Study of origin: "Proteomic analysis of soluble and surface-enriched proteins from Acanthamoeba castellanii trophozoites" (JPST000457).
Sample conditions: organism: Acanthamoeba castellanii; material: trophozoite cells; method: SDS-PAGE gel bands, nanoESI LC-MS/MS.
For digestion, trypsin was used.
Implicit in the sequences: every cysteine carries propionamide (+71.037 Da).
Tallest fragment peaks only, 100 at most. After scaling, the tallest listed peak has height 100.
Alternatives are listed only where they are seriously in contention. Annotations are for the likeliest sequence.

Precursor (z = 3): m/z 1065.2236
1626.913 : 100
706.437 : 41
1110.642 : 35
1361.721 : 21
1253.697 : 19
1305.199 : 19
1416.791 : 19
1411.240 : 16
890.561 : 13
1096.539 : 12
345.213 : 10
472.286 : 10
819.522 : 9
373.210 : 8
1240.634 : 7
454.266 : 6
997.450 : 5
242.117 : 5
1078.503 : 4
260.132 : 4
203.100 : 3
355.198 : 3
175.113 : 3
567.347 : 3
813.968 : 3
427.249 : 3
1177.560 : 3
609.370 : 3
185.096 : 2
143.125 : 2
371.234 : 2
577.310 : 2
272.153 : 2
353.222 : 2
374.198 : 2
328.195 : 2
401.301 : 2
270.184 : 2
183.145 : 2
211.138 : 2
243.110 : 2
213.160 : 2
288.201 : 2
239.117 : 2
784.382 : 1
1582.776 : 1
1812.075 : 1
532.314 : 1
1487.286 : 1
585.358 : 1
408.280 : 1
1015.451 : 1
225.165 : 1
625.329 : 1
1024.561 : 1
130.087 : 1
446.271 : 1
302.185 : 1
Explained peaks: no ion series assigned
Likeliest peptide: no reliable match
Observed mass: 3192.649 Da